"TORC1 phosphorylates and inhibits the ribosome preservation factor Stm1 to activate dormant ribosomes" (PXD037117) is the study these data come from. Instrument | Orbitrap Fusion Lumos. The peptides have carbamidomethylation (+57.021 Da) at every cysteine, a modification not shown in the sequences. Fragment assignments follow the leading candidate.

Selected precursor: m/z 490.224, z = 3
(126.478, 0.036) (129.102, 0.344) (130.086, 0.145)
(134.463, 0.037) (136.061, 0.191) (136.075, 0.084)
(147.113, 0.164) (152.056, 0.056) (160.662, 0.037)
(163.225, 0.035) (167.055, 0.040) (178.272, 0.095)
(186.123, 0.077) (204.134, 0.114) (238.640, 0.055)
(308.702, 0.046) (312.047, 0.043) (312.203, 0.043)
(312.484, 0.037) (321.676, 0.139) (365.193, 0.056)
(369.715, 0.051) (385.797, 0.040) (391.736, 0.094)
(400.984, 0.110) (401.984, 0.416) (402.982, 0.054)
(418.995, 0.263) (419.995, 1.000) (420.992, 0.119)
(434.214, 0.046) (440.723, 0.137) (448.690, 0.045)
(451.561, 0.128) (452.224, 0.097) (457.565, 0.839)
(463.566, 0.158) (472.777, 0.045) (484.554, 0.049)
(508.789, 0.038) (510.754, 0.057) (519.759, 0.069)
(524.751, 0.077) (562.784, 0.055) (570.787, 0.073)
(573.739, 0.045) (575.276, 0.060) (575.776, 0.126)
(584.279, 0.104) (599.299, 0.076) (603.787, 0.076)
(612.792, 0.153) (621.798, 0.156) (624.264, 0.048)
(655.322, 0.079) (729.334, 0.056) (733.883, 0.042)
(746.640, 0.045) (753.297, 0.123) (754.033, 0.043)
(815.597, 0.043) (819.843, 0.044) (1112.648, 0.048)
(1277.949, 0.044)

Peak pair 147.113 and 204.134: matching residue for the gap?
With a residue mass of 57.021, glycine (G) matches the gap of 57.021.

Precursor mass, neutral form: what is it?
Evaluating 3 × (m/z − 1.00728) gives 1467.650 Da.

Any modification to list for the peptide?
Reportable modification: yes; phosphorylation on S5.

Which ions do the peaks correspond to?
147.113 → y1
204.134 → y2
729.334 → y7
238.640 → b3^2+
129.102 → y1-H2O
130.086 → y1-NH3
186.123 → y2-H2O
321.676 → b5-H3PO4^2+
365.193 → b6-H3PO4^2+
452.224 → b8-H3PO4^2+
573.739 → b9-H2O^2+
584.279 → b10-H3PO4^2+
624.264 → b10-H2O^2+
612.792 → b11-H3PO4^2+
457.565 → precursor-H3PO4^3+
484.554 → precursor-NH3^3+
136.075 → Y immonium

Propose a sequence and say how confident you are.
YRRPS(+79.97)SSSYTGK - very likely, 90%

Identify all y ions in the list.
y1, y2 and y7.